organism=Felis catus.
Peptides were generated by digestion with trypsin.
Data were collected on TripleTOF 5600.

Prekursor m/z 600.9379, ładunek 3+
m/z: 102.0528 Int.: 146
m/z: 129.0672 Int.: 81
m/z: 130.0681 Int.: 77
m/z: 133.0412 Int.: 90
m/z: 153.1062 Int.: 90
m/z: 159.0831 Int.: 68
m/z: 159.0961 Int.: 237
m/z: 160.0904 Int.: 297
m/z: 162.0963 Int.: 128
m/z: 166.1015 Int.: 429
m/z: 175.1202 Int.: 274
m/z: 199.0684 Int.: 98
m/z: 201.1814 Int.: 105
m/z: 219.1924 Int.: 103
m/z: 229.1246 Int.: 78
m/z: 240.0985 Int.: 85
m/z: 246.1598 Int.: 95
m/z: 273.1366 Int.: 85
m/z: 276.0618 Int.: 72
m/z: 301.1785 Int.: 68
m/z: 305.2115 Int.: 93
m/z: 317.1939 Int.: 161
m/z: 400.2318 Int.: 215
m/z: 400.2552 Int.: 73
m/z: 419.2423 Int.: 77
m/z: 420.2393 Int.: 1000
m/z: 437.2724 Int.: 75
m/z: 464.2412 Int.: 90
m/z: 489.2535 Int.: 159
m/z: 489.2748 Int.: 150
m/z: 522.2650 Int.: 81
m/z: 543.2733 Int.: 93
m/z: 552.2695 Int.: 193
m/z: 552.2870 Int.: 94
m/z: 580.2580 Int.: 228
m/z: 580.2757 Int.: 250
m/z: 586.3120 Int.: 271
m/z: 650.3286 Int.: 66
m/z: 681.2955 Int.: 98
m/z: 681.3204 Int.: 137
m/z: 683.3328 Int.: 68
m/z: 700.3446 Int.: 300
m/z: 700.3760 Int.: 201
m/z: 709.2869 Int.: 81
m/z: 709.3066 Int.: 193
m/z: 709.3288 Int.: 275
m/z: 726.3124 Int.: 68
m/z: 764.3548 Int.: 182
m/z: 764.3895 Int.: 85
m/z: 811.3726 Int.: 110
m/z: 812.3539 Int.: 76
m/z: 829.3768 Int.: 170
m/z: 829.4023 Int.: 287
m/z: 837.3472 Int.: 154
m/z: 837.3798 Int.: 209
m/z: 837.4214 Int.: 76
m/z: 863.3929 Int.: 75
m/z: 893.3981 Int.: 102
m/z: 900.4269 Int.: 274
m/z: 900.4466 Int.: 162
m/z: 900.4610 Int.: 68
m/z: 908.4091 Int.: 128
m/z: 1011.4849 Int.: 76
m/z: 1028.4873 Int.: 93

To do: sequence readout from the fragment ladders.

At charge 3+, a precursor m/z of 600.9379 gives a neutral mass of 1799.792 Da.

Reading the y ions from the C-terminus, with water plus a proton (19.018) as the start:
y1 175.1202: +156.1024 = R
y2 246.1598: +71.0396 = A
y3 317.1939: +71.0341 = A
y 764.3548: +447.1609 = unidentified residues
y 893.3981: +129.0433 = E
The gap from the last y ion to the whole peptide (MH+) is 907.40, which corresponds to unidentified residues

b ions in order from the N-terminus, measured from a proton (1.007):
b1 420.2393: +419.2320 = D with the terminal +304.21
b2 580.2757: +160.0364 = C(+57.02)
b3 709.3066: +129.0309 = E
b4 837.3798: +128.0732 = Q
b5 908.4091: +71.0293 = A

Putting the steps together: [iTRAQ8plex]-DC[Carbamidomethyl]EQAE{447.1609}AAR. This is not a full sequence.

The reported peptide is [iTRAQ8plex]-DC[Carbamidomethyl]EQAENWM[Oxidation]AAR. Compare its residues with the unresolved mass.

- NWM[Oxidation]: calculated 447.158, observed 447.1609
Total: 1799.787 Da calculated, 1799.792 Da from the precursor.

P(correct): 99%
Identified fragments:
- y1, 175.1202
- y2, 246.1598
- intact tag, 305.2115
- y3, 317.1939
- y4-CH4SO, 400.2318
- b1, 420.2393
- a2, 552.2695
- b2, 580.2757
- y5-CH4SO, 586.3120
- a3, 681.3204
- b3, 709.3066
- y6, 764.3548
- y7-CH4SO, 829.4023
- b4, 837.3798
- y7, 893.3981
- b5, 908.4091